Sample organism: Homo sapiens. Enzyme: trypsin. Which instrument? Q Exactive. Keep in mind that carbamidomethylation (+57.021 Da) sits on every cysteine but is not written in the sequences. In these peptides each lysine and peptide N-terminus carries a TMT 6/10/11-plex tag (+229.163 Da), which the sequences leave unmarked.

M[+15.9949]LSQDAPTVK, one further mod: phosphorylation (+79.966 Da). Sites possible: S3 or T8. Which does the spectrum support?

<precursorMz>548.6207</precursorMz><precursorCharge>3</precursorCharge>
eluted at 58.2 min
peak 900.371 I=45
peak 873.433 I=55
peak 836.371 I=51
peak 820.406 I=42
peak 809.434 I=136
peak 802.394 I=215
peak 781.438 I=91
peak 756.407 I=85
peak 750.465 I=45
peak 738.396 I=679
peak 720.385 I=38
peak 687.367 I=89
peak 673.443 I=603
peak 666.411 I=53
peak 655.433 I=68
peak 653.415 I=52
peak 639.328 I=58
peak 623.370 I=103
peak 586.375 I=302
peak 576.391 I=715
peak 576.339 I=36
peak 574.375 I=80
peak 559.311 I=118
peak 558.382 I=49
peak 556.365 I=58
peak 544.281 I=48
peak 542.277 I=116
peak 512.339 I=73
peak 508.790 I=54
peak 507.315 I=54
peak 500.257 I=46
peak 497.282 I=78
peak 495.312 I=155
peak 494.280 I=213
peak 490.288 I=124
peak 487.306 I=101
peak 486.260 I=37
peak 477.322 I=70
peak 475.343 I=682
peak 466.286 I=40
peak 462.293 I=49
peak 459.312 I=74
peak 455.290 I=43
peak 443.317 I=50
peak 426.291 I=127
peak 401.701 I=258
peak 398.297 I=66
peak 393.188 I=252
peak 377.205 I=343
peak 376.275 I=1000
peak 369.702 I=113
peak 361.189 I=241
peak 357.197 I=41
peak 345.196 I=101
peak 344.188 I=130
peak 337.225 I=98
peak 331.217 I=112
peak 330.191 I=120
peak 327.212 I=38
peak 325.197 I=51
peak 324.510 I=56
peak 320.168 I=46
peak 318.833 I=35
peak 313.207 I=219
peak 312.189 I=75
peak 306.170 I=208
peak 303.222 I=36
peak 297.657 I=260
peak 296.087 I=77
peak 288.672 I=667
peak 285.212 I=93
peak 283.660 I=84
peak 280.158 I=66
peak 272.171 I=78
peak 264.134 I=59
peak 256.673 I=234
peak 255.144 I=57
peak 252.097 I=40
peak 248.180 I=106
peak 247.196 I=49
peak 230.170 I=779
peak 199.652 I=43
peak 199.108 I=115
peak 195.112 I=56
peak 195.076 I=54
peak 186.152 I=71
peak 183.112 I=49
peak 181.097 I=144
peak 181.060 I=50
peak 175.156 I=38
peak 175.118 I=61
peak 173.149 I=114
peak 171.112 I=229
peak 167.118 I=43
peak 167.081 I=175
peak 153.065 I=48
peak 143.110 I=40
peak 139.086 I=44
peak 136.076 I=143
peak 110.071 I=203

Result: site S3, M[+15.9949]LS[+79.9663]QDAPTVK. Putting the modification on S3 matches y(4)^2 at 337.225, y(3) at 576.391 and y(4) at 673.443; putting it on T8 does not.

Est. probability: 99%
Ions assigned: y(1) 376.28, y(2) 475.34, y(3) 576.39, y(4) 673.44, y(4)^2 337.23, b(1) 377.21, b(2) 490.29, b(5) 900.37, y(3)-18 558.38, y(4)-18 655.43, b(2)-64 426.29, b(3)-98 559.31, b(4)-98 687.37, b(5)-98 802.39, b(5)-64 836.37, b(6)-98 873.43, a(2) 462.29, intact tag 230.17